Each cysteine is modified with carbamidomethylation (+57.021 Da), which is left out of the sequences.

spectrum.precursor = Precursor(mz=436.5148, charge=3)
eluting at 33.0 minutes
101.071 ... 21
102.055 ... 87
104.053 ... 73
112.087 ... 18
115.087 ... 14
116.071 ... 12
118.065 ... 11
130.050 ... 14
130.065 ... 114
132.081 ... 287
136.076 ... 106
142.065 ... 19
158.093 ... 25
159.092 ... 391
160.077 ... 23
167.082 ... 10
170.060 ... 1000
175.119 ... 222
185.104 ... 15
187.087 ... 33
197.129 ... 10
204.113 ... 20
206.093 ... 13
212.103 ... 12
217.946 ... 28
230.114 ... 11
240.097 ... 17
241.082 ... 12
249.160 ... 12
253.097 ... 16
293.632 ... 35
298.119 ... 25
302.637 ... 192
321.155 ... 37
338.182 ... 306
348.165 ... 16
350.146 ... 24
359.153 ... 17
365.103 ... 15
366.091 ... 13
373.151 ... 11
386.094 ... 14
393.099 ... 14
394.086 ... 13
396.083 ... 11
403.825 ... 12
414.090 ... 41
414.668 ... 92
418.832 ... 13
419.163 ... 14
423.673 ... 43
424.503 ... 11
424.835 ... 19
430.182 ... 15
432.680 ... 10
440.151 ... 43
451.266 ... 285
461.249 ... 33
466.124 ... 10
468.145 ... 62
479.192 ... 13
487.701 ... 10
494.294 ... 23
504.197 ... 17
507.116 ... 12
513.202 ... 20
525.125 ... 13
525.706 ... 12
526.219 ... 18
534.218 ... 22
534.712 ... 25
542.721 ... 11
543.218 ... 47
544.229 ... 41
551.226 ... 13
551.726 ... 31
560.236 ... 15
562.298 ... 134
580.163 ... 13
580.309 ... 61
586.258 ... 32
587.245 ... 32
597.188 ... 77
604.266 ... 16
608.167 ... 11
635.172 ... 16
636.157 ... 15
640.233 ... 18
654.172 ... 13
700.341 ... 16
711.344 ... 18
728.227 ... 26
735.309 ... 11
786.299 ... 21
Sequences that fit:
* WQEEMELYR with an aluminium ion in place of three protons (+23.958 Da) (unlocalised) (0.90)
Taxon: Homo sapiens
Observed mass: 1306.523 Da
Fragment annotation: imm Q (101.071); imm E (102.055); imm M (104.053); imm R-NH3 (112.087); imm Y (136.076); y1-NH3 (158.093); imm W (159.092); y1 (175.119); y4-H2O++ (293.632); b2-NH3 (298.119); y4++ (302.637); y2-NH3 (321.155); y2 (338.182); y5-H2O++ (359.153); int(EME[Cation:Al]-H2O) (396.083); int(EME[Cation:Al]) (414.090); y6-H2O++ (423.673); y6++ (432.680); y3 (451.266); y4-H2O (586.258); y4-NH3 (587.245); y4 (604.266); y5 (735.309)

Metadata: The material is from Homo sapiens. Sample conditions: material: HDL from plasma; clinical group: healthy control (potential kidney donor). Protein cleavage by trypsin. Instrument of acquisition: Q Exactive.